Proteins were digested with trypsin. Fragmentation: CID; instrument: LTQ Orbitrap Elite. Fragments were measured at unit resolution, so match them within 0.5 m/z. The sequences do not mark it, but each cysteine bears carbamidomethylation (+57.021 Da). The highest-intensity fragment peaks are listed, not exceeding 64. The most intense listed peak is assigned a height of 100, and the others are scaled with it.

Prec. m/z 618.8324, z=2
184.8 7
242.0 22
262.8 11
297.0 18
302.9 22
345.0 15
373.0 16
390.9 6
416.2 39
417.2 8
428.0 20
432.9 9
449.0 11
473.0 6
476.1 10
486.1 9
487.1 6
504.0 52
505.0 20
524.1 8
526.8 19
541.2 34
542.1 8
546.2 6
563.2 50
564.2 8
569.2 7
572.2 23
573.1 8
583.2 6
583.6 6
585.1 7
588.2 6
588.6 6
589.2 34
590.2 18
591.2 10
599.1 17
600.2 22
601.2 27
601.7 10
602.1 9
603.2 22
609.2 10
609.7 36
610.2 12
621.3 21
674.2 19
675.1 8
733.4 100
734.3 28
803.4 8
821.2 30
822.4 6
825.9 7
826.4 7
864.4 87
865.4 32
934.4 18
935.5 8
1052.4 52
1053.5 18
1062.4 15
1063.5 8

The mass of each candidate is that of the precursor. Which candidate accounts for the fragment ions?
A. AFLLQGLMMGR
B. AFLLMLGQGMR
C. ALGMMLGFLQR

C, which is ALGMMLGFLQR.

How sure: 99%
Annotated peaks:
ion	m/z
y3	416.2
y4	563.2
y6	733.4
y7	864.4
y9	1052.4
y9²⁺	526.8
y10²⁺	583.2
b3	242.0
b4	373.0
b5	504.0
b7	674.2
b8	821.2
b9	934.4
b10	1062.4
y4-NH3	546.2
y5-NH3	603.2
b5-H2O	486.1
b6-H2O	599.1
b8-H2O	803.4
a4	345.0
a5	476.1
precursor-H2O²⁺	609.7
y3+i	417.2
b5+i	505.0
y4+i	564.2
b7+i	675.1
y6+i	734.3
b8+i	822.4
y7+i	865.4
b9+i	935.5
y9+i	1053.5
b10+i	1063.5